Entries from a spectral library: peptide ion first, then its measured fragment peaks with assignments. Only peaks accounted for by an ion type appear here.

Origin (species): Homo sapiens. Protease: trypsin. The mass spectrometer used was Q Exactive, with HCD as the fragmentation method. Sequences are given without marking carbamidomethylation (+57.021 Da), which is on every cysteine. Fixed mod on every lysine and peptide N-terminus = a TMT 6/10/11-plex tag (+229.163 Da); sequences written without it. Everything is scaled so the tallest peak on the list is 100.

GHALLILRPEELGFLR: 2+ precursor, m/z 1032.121
120.081	7	imm(F)
175.119	55	y1
230.170	61	whole tag
287.192	17	b1
356.145	5	int. PEE
396.255	25	a2
424.251	38	b2
467.293	4	a3
492.295	4	y4
495.288	44	b3
580.378	11	a4
605.378	33	y5
608.372	35	b4
693.462	5	a5
716.414	4	y6-H2O
721.456	44	b5
734.421	18	y6
814.991	9	b13²⁺
834.543	29	b6
888.522	6	b14²⁺
945.057	5	b15²⁺
947.625	11	b7
960.516	37	y8
1023.113	6	prec-H2O²⁺
1023.608	100	prec-NH3²⁺
1212.675	5	y10-NH3
1325.764	14	y11-NH3
1329.823	11	b10
1430.864	4	a11
1438.844	12	y12-NH3
1458.864	7	b11
1551.920	7	y13-NH3
Posterior probability: 0.99

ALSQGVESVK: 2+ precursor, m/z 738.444
230.170	100	whole tag
273.212	23	a1
301.207	60	b1
376.276	54	y1
386.297	11	a2
414.291	29	b2
473.329	13	a3
475.344	10	y2
501.323	24	b3
562.375	27	y3
601.389	5	a4
629.381	22	b4
686.404	26	b5
691.419	20	y4
729.448	4	prec-H2O²⁺
729.935	10	prec-NH3²⁺
757.478	5	a6
785.467	15	b6
790.488	8	y5
847.509	26	y6
914.517	19	b7
975.571	7	y7
983.536	9	b8-H2O
1001.549	17	b8
1044.598	3	y8-H2O
1062.600	17	y8
1082.604	3	b9-H2O
1100.612	4	b9
1175.688	4	y9
1176.690	4	y9 isotope
Posterior probability: 0.99

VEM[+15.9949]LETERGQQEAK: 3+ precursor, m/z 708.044
230.170	37	whole tag
301.244	13	a1
329.238	11	b1
376.275	24	y1
430.288	3	a2
447.313	14	y2
458.283	4	b2
576.356	7	y3
587.820	3	y8²⁺
638.347	4	y9²⁺
654.400	2	b4-CH4SO
686.712	100	prec-CH4SO³⁺
704.414	6	y4
759.404	2	y11²⁺
783.444	8	b5-CH4SO
889.497	2	y6
Posterior probability: 0.99

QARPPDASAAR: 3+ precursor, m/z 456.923
157.108	4	y1-H2O
158.092	29	y1-NH3
159.077	5	int. AS
175.119	60	y1
185.092	4	int. PD-CO
213.087	7	int. PD
229.130	9	y2-NH3
230.170	65	whole tag
293.188	10	b3²⁺
310.140	7	int. PPD
330.233	9	a1
358.229	33	b1
381.177	5	int. PPDA
392.702	8	y8²⁺
404.226	18	y4
429.267	31	b2
447.754	35	b6²⁺
475.263	100	y5
517.783	11	b8-H2O²⁺
526.788	7	b8²⁺
568.340	45	b3-NH3
590.292	21	y6
669.333	6	y7-H2O
687.342	28	y7
784.396	32	y8
Posterior probability: 0.99